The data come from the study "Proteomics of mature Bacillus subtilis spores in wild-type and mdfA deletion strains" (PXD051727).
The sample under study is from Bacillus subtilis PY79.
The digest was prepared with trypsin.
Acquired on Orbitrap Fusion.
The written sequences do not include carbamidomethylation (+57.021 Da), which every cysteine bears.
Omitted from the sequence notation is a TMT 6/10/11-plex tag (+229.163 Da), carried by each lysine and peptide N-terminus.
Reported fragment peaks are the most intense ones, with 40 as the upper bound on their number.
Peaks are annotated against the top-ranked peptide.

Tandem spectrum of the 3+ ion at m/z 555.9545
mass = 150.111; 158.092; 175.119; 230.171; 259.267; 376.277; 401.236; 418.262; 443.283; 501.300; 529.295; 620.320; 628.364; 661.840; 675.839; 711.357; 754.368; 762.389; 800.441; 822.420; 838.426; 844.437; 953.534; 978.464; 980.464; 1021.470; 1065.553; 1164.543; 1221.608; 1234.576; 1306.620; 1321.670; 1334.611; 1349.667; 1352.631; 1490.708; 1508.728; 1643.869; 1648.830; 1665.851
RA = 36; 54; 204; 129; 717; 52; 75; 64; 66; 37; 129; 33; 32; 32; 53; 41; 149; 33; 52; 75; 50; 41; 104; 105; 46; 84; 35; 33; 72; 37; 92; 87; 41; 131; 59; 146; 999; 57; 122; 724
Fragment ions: 175.12 y1 +R | 800.44 y7 | 401.24 b2 +GN | 529.30 b3 +Q | 628.36 b4 +V | 980.46 b7 +SE[+21.9819]N | 1221.61 b9 +LQ | 1349.67 b10 +Q | 158.09 y1-NH3 | 1021.47 y9-NH3 | 501.30 a3 | 1321.67 a10 | 1665.85 prec | 230.17 whole tag
Best match: GNQVSENLQQAAR + a sodium ion in place of a proton (+21.982 Da) (site open) (90%)
Measured neutral mass: 1664.842 Da